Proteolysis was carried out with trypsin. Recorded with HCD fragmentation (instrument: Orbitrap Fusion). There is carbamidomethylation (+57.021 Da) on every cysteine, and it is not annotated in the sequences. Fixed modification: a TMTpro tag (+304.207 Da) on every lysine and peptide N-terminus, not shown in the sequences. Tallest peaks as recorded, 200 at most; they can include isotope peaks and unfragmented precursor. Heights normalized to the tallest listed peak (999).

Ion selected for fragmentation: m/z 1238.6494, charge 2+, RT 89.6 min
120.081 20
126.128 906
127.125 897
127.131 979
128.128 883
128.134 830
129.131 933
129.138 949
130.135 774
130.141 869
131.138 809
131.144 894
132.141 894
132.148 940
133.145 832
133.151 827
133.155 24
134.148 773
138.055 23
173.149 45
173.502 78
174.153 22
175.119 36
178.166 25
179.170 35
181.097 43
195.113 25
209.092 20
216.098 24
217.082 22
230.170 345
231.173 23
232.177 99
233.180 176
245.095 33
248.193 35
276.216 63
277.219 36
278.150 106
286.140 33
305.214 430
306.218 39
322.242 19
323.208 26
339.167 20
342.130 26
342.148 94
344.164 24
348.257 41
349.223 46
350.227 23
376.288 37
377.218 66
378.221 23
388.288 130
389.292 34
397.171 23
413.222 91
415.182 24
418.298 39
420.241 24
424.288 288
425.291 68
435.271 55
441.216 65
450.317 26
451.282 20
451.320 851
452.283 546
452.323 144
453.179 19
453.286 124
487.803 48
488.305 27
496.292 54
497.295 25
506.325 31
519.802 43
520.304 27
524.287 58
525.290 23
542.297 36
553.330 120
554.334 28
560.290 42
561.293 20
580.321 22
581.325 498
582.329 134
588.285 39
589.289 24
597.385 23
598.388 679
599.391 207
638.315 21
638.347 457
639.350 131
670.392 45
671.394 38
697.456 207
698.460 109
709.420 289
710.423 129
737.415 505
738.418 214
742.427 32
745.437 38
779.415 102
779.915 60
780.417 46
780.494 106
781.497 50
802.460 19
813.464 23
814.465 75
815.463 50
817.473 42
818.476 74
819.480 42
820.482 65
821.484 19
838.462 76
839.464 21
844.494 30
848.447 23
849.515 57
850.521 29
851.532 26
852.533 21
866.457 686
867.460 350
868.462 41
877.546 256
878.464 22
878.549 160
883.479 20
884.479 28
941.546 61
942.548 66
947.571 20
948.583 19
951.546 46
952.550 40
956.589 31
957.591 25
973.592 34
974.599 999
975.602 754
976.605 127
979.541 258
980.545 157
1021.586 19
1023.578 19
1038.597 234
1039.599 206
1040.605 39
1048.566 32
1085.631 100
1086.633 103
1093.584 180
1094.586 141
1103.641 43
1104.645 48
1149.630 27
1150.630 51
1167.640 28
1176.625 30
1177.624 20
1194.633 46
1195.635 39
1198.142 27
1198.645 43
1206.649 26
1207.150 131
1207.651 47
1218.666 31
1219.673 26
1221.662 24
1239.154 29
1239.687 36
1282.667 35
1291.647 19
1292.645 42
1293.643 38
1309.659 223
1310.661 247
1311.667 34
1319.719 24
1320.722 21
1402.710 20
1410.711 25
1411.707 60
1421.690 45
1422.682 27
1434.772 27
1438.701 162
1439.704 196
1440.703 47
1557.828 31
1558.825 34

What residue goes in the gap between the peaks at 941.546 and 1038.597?
They sit 97.051 apart, and that matches proline (P) (residue mass 97.053).

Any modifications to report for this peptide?
Modified: yes (oxidation on M13).

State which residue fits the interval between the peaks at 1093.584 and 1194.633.
Observed difference: 101.049. Matching residue: threonine (T). Residue mass: 101.048.

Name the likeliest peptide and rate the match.
FEGVELNTDEPPM(ox)VFK (confidence 99%)

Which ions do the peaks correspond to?
120.081 (immonium F), 126.128 (reporter), 127.125 (reporter), 127.131 (reporter), 128.128 (reporter), 128.134 (reporter), 129.131 (reporter), 129.138 (reporter), 130.135 (reporter), 130.141 (reporter), 131.138 (reporter), 131.144 (reporter), 132.141 (reporter), 132.148 (reporter), 133.145 (reporter), 133.151 (reporter), 133.155 (reporter), 134.148 (reporter), 195.113 (PP internal), 216.098 (NT internal), 217.082 (TD internal), 245.095 (PM(ox) internal), 286.140 (EGV internal), 305.214 (tag ion), 306.218 (tag ion+i), 342.130 (DEP internal), 342.148 (PPM(ox) internal), 344.164 (PM(ox)V internal), 415.182 (EGVE internal), 424.288 (a1), 425.291 (a1+i), 441.216 (PPM(ox)V internal), 451.320 (y1), 452.283 (b1), 452.323 (y1+i), 453.286 (b1+i), 553.330 (a2), 554.334 (a2+i), 581.325 (b2), 582.329 (b2+i), 588.285 (PPM(ox)VF internal), 589.289 (PPM(ox)VF internal+i), 598.388 (y2), 599.391 (y2+i), 638.347 (b3), 639.350 (b3+i), 697.456 (y3), 698.460 (y3+i), 709.420 (a4), 710.423 (a4+i), 737.415 (b4), 738.418 (b4+i), 780.494 (y4-CH4SO), 781.497 (y4-CH4SO+i), 838.462 (a5), 839.464 (a5+i), 844.494 (y4), 848.447 (b5-H2O), 866.457 (b5), 867.460 (b5+i), 868.462 (b5+2i), 877.546 (y5-CH4SO), 878.549 (y5-CH4SO+i), 941.546 (y5), 942.548 (y5+i), 951.546 (a6), 952.550 (a6+i), 974.599 (y6-CH4SO), 975.602 (y6-CH4SO+i), 976.605 (y6-CH4SO+2i), 979.541 (b6), 980.545 (b6+i), 1038.597 (y6), 1039.599 (y6+i), 1040.605 (y6+2i), 1093.584 (b7), 1094.586 (b7+i), 1103.641 (y7-CH4SO), 1104.645 (y7-CH4SO+i), 1149.630 (y7-H2O), 1167.640 (y7), 1176.625 (b8-H2O), 1177.624 (b8-H2O+i), 1194.633 (b8), 1195.635 (b8+i), 1206.649 (precursor-CH4SO(2+)), 1218.666 (y8-CH4SO), 1219.673 (y8-CH4SO+i), 1282.667 (y8), 1291.647 (b9-H2O), 1309.659 (b9), 1310.661 (b9+i), 1311.667 (b9+2i), 1319.719 (y9-CH4SO), 1320.722 (y9-CH4SO+i), 1410.711 (a10), 1438.701 (b10), 1439.704 (b10+i), 1440.703 (b10+2i)